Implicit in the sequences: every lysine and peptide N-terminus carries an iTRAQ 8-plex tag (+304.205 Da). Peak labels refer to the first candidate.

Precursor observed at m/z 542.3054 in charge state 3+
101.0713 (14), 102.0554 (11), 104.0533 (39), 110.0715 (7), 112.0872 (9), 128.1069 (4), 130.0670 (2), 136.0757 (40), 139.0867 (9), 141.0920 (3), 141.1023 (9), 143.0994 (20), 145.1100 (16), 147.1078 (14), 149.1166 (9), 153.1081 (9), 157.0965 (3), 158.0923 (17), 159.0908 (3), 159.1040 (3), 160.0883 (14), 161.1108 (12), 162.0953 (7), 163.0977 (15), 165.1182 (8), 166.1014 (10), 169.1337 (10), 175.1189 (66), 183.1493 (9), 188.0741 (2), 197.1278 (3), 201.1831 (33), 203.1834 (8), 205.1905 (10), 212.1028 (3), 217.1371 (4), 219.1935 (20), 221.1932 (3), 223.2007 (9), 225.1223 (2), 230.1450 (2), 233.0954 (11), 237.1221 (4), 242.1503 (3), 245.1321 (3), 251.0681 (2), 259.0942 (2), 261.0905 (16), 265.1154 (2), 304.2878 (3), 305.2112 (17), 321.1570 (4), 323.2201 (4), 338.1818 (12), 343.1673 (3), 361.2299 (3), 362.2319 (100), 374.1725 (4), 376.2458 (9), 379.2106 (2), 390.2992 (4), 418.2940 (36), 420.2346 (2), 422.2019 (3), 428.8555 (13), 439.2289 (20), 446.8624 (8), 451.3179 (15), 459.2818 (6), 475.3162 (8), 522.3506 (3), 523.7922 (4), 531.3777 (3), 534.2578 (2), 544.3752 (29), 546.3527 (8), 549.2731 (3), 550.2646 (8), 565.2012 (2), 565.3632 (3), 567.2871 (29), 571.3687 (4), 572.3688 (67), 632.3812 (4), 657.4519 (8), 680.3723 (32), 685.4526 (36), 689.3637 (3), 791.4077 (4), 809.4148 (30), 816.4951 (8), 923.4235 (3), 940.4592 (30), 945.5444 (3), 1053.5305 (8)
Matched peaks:
175.1189	y1
338.1818	y2
439.2289	y3
567.2871	y4
680.3723	y5
809.4148	y6
940.4592	y7
1053.5305	y8
362.2319	b1
459.2818	b2
572.3688	b3
685.4526	b4
816.4951	b5
945.5444	b6
158.0923	y1-NH3
321.1570	y2-NH3
422.2019	y3-NH3
549.2731	y4-H2O
550.2646	y4-NH3
791.4077	y6-H2O
923.4235	y7-NH3
544.3752	a3
217.1371	internal IM-CO
233.0954	internal ME-CO
237.1221	internal TY-CO
242.1503	internal LQ
245.1321	internal IM
261.0905	internal ME
265.1154	internal TY
374.1725	internal IME
101.0713	immonium Q
102.0554	immonium E
104.0533	immonium M
112.0872	immonium R-NH3
136.0757	immonium Y
305.2112	whole tag
Likeliest peptide: GPIIMELQTYR (weak); alternatively GPILMELQTYR (weak)
The sequence fits with Ile and with Leu.
Neutral mass: 1623.894 Da

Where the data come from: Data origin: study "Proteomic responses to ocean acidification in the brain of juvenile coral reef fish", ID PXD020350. Sample: Acanthochromis polyacanthus. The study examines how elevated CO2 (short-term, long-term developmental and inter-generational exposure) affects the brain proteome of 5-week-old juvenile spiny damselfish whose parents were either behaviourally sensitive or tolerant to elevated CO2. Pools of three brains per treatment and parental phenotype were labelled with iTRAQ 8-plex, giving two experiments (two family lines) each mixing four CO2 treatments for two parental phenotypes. Recorded for this sample: material: whole brain; time: juvenile, 5 weeks old; extract: protein, tryptic peptides, SCX fractionated; mixed channels: control and elevated CO2 (short-term, long-term, inter-generational) for sensitive and tolerant parental phenotypes. The proteins were cleaved with trypsin. Data were collected on Q Exactive HF.